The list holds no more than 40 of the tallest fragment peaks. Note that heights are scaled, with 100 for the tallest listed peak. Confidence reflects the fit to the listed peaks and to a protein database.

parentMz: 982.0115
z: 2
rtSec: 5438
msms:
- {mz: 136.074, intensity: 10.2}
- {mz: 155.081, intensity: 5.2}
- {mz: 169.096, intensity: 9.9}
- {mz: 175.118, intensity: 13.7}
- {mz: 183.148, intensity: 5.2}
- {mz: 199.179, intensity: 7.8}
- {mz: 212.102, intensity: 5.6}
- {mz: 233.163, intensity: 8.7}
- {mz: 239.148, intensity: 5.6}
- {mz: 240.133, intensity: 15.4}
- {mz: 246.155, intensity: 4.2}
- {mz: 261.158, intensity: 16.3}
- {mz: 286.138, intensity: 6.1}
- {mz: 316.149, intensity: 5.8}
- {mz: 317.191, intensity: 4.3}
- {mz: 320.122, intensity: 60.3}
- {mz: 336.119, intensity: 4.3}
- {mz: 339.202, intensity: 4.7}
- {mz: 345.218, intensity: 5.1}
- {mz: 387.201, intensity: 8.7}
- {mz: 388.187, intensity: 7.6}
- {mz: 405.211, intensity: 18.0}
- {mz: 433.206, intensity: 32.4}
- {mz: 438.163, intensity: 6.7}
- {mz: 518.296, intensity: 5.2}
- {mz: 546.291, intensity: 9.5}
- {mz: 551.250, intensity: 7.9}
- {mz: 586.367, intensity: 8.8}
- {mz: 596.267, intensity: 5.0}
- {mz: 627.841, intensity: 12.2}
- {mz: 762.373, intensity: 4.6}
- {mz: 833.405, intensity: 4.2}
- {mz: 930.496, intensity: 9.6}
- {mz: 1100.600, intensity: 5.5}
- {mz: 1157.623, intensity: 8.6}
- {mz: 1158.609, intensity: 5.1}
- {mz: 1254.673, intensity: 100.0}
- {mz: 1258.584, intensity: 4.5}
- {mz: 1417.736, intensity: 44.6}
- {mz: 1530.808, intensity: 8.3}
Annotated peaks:
y1	175.118
y2	246.155
y5	586.367
y8	930.496
y10	1100.600
y11	1157.623
y12	1254.673
y12++	627.841
y13	1417.736
y14	1530.808
b3	320.122
b4	433.206
b5	546.291
a4	405.211
a5	518.296
int. PG	155.081
int. PGG	212.102
int. FL-CO	233.163
int. FL	261.158
imm(Y)	136.074
Best candidate: GDFLIYPGGLNTEQLVAR
Conf.: 0.99
Precursor mass error: -6.4 ppm | Bonds covered: 10 of 17 | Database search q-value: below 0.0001 | Protein's organism: Nitrospira moscoviensis | Observed mass: 1962.008 Da | Order not fixed by the main ion series: G1-F3, G9-L10, N11-E13, Q14-V16

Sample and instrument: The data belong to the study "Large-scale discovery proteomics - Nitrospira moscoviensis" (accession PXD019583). Source organism: Nitrospira moscoviensis. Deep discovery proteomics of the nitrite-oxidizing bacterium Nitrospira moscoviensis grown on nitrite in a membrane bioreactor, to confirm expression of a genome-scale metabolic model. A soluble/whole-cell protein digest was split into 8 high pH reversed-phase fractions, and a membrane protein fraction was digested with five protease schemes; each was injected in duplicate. Experimental condition: run type: fraction series; strain: M-1; genome: NZ_CP011801.1; material: cells; medium: NOB mineral salts medium with nitrite; setting: membrane bioreactor, steady state; extract: soluble protein fraction, high pH reversed-phase fractionated; fraction: high pH fraction 6. enzyme=trypsin. The data come from Q Exactive.